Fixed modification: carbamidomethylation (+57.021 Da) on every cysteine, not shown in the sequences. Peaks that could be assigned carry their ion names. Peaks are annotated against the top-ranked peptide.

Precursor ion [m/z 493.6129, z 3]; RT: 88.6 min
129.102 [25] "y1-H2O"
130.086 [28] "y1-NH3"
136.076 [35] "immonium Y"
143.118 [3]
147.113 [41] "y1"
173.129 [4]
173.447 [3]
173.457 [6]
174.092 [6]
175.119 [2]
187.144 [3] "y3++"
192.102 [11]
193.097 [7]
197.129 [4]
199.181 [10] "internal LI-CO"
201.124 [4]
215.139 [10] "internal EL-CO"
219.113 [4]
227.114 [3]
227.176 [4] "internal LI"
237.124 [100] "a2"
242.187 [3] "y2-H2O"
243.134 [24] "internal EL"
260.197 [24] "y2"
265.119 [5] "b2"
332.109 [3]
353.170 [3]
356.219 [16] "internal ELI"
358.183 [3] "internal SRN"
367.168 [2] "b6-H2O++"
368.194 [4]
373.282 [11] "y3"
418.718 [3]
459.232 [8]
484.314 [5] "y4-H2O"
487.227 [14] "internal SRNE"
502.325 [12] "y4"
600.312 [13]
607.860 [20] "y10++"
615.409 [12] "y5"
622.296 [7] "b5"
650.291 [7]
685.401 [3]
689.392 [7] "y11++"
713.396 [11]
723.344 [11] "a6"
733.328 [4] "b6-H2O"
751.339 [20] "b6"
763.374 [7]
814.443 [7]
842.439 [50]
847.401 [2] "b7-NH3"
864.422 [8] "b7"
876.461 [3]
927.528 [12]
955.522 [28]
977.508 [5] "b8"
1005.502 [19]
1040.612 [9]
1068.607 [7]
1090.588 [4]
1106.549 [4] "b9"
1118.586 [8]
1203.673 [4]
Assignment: TYSRNELIELIK
How sure: 99%
Formula: C66H111N17O21
Monoisotopic mass: 1477.8140 Da
Protein match: Threonine/alanine tRNA ligase second additional domain protein (HMPREF0397_2077, D5RFU2)
Residues: 356-367
Taxon: Fusobacterium nucleatum
Precursor neutral mass: 1477.817 Da

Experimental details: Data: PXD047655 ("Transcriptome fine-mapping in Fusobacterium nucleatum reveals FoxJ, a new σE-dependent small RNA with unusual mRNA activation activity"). Sample source (organism): Fusobacterium nucleatum subsp. nucleatum ATCC 23726. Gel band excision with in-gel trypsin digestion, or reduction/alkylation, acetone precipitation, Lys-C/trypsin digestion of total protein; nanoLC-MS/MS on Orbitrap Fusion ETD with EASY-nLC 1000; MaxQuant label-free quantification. The sample: strain: ATCC 23726; material: cells; genome: NZ_CP028109.1. The digesting enzyme was trypsin. Spectra were recorded on Orbitrap Fusion using HCD fragmentation.